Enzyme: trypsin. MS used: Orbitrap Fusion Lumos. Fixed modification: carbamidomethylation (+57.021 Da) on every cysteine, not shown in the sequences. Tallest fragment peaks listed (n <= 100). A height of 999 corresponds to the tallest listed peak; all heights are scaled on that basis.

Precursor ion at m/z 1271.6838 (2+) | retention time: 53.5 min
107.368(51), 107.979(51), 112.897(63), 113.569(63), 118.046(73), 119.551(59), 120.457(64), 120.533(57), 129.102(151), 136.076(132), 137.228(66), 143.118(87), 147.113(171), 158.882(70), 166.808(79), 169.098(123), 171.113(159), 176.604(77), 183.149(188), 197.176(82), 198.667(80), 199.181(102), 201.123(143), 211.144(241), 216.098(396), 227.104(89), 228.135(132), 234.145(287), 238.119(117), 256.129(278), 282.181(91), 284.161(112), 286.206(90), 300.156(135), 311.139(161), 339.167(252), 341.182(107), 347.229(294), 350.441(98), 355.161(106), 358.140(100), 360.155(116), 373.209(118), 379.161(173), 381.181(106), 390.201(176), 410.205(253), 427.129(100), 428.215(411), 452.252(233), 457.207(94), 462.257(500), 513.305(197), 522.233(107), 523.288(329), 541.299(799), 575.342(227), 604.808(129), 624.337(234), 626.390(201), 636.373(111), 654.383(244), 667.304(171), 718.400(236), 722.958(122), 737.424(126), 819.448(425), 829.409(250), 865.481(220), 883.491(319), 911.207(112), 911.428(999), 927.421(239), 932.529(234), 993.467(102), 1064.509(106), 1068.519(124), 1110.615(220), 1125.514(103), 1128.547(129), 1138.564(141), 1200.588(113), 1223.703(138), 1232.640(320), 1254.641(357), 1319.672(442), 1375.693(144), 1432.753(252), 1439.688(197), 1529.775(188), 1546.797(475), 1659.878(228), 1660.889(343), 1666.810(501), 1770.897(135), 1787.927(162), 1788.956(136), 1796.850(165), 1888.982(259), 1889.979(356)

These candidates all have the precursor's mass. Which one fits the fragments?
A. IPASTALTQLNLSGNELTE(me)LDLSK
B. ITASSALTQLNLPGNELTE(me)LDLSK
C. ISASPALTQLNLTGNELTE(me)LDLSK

Which one? A, IPASTALTQLNLSGNELTE(me)LDLSK. b and y ions matched in the spectrum: 22 for A, 10 for B and 10 for C.

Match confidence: 90%
Annotated peaks:
ion	m/z
y1	147.113
y2	234.145
y3	347.229
y4	462.257
y5	575.342
y6	718.400
y7	819.448
y8	932.529
y11	1232.640
y12	1319.672
y13	1432.753
y14	1546.797
y15	1659.878
y16	1787.927
y17	1888.982
b2	211.144
b3	282.181
b6	541.299
b7	654.383
b9	883.491
b11	1110.615
b12	1223.703
y1-H2O	129.102
y14-NH3	1529.775
y16-NH3	1770.897
b5-H2O	452.252
b6-H2O	523.288
b7-H2O	636.373
b8-H2O	737.424
b9-H2O	865.481
a2	183.149
a6	513.305
a7	626.390
int(PA)	169.098
int(LS)	201.123
int(LN)	228.135
int(PAS-H2O)	238.119
int(PAS)	256.129
int(STAL)	373.209
int(PASTA)	428.215
y15 13C	1660.889
y17 13C	1889.979